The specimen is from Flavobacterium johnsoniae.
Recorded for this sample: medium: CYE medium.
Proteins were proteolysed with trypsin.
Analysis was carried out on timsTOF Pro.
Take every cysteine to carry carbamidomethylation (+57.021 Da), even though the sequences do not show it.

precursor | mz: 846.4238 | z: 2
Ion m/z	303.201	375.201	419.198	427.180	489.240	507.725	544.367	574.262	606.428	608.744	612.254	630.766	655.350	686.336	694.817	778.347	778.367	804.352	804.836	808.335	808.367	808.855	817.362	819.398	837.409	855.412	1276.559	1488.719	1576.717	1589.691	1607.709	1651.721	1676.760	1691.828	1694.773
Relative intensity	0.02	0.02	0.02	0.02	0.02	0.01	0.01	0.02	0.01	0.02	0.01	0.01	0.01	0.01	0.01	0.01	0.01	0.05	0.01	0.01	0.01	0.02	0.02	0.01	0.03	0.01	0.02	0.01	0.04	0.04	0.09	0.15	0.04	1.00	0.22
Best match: RFDTFDTTYEIVGK
Probability: 90%
Other contenders: nothing close
Elemental formula: C77H114N18O25; Calculated mass: 1690.8203 Da; Mass error: +7.6 ppm; Explained intensity: 6%; Cleavages seen: 5 of 13; Observed mass: 1690.833 Da; Stretches of unproven order: R1-D3, T4-Y9, G13-K14
Peak labels: 303.201 -> y3, 419.198 -> b3, 574.262 -> b9^2, 686.336 -> y12-NH3^2, 837.409 -> precursor-H2O^2, 1276.559 -> b10, 1488.719 -> b12